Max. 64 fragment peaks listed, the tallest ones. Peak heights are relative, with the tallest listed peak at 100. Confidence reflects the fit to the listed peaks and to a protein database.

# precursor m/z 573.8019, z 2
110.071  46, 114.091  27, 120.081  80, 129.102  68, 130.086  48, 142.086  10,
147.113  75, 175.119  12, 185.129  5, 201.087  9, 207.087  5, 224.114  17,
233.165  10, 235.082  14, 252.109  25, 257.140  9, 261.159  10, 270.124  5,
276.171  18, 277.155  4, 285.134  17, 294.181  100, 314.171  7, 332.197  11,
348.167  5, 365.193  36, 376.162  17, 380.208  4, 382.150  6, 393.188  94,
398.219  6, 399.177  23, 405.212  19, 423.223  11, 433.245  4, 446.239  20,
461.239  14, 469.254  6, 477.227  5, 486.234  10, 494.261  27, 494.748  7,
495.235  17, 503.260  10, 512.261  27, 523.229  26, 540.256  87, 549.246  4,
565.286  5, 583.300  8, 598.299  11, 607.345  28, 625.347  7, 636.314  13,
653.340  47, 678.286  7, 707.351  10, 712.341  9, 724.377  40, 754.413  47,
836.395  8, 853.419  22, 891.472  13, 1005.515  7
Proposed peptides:
1. [+42.0106]-VNHFIAEFK: 99%
PTMs: acetylation on the N-terminus | Calculated mass: 1145.5869 Da | Share of listed intensity explained: 91% | Backbone bonds with an ion: 8 of 8 | Protein: Heat shock cognate 71 kDa protein (HSPA8, P11142) | Position in protein: 238-246 | Neutral mass: 1145.589 Da
Peaks accounted for:
ion	m/z
imm. H	110.07
a1	114.09
imm. F	120.08
y1-H2O	129.10
y1-NH3	130.09
b1	142.09
y1	147.11
int. IA	185.13
int. AE	201.09
int. NH-CO	224.11
int. FI-CO	233.17
int. NH	252.11
int. HF-CO	257.14
int. FI	261.16
y2-H2O	276.17
y2-NH3	277.16
int. HF	285.13
y2	294.18
int. IAE	314.17
int. FIA	332.20
a3	365.19
b3-NH3	376.16
b3	393.19
int. HFI	398.22
int. NHF	399.18
y3-H2O	405.21
y3	423.22
y7^2+	446.24
int. FIAE	461.24
int. HFIA	469.25
y4	494.26
y8-NH3^2+	494.75
y8^2+	503.26
a4	512.26
b4-NH3	523.23
b4	540.26
p-NH3^2+	565.29
y5	607.35
a5	625.35
b5-NH3	636.31
b5	653.34
b6-NH3	707.35
b6	724.38
y6	754.41
b7-NH3	836.40
b7	853.42
y7	891.47
y8	1005.52

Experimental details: Organism: Homo sapiens. Recorded for this sample: clinical group: histologically normal; time: adult; material: spinal cord; extract: SDS-PAGE gel protein fractionation; method: gel fractionation, LTQ Orbitrap Elite; fraction: 11. The data were collected using HCD fragmentation.